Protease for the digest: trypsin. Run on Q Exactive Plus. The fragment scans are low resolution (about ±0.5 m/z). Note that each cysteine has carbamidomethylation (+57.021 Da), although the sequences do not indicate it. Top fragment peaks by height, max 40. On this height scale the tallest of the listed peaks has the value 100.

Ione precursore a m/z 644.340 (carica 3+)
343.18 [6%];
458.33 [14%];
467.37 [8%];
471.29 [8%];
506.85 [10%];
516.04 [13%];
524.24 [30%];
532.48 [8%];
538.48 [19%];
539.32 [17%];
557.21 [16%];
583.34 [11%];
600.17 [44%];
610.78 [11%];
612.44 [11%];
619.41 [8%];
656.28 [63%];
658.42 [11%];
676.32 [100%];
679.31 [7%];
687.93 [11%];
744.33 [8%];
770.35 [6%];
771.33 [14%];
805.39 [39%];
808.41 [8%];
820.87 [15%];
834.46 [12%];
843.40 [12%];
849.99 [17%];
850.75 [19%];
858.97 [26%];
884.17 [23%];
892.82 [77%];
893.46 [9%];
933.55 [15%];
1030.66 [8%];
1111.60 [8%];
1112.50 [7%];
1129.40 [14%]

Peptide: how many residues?
Peptide length = 18 residues.

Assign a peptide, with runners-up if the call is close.
1) TITQLVDLNQEGSNTAVK (near certain, 99%)

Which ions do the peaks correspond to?
458.33: y9-H2O++, 467.37: y9++, 524.24: y10++, 557.21: b5, 656.28: b6, 676.32: y7, 687.93: y13++, 744.33: y14++, 771.33: b7, 805.39: y8, 834.46: b16-H2O++, 843.40: b16++, 849.99: y16-H2O++, 858.97: y16++, 892.82: b17++

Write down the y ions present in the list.
y7, y8, y9, y10, y13, y14 and y16.

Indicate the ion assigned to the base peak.
The signal at m/z 676.32 corresponds to y7, namely the last 7 residues (GSNTAVK), charge 1+.

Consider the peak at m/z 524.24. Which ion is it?
Ion y10++ is the peak at m/z 524.24: the last 10 residues (NQEGSNTAVK), charge 2+.